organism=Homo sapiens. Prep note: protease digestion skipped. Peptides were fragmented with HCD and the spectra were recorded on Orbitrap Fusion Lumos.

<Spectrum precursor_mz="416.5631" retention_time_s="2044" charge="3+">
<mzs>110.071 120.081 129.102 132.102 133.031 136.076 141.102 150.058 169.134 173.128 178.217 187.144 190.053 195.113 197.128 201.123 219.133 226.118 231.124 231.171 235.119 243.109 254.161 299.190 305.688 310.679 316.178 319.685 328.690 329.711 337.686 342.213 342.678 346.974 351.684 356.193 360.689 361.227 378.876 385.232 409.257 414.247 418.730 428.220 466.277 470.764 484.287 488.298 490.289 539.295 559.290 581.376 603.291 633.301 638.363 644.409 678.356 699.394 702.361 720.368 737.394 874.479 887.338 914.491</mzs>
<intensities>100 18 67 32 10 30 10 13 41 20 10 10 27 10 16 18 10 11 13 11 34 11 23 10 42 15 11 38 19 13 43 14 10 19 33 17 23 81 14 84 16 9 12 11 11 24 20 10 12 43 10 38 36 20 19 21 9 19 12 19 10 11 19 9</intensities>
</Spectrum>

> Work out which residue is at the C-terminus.
Leucine or isoleucine, written L/I.

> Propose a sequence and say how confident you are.
  HPVTTDIKHSI, probability 99%

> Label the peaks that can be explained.
110.07 immonium H
235.12 b2
132.10 y1
484.29 y4
633.30 b6-18
201.12 y2-18
356.19 y3
316.18 b3-18
874.48 b8-18
466.28 y4-18
299.19 y5^2
219.13 y2
914.49 y8